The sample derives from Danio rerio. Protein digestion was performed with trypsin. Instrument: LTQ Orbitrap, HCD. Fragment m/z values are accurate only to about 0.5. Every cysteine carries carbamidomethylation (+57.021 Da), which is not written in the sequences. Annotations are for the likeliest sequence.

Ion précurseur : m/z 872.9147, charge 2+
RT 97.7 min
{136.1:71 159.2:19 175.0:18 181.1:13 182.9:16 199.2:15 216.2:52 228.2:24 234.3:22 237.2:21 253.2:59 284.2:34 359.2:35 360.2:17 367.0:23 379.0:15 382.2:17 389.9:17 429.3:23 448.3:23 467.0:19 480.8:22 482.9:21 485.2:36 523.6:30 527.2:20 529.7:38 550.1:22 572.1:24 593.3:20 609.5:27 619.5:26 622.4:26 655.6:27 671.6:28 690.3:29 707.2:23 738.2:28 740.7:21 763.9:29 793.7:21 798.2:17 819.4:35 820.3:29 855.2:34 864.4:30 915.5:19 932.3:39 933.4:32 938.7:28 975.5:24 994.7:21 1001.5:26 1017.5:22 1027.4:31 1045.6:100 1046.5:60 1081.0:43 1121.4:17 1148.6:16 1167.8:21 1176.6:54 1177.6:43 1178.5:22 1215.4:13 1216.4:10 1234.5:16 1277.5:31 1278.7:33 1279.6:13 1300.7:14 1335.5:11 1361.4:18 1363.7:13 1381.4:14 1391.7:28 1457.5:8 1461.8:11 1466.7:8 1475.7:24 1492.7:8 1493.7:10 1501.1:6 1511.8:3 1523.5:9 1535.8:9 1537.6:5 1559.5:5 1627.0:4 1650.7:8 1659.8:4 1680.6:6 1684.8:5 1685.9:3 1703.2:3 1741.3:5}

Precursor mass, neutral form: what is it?
The m/z less the proton mass (1.00728), all multiplied by 2, is 1743.815 Da.

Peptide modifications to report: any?
No modifications to list.

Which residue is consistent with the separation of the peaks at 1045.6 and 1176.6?
That is a gap of 131.0, so it matches methionine (M) (residue mass 131.0).

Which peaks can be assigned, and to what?
253.2 (y2 +YA) | 359.2 (b3 +SRD) | 527.2 (b5 +PA) | 690.3 (b6 +Y) | 819.4 (b7 +E) | 932.3 (b8 +L) | 467.0 (b8^2+) | 1045.6 (b9 +L) | 523.6 (b9^2+) | 1176.6 (b10 +M) | 1391.7 (b13 +TGG) | 1492.7 (b14 +T) | 915.5 (b8-NH3) | 1475.7 (b14-NH3) | 216.2 (a2) | 1148.6 (a10) | 1363.7 (a13) | 136.1 (imm. Y) | 1046.5 (b9 iso1) | 1177.6 (b10 iso1)

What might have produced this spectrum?
SRDPAYELLMTGGTYA (confidence 99%)

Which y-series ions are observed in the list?
y2.

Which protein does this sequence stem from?
Tetraspanin (tspan3a, Q4V915), residues 238 to 253.

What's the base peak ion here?
The peak at m/z 1045.6 is the ion b9, which here means the first 9 residues (SRDPAYELL), charge 1+.

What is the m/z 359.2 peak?
What appears at m/z 359.2 is b3, namely the first 3 residues (SRD), charge 1+.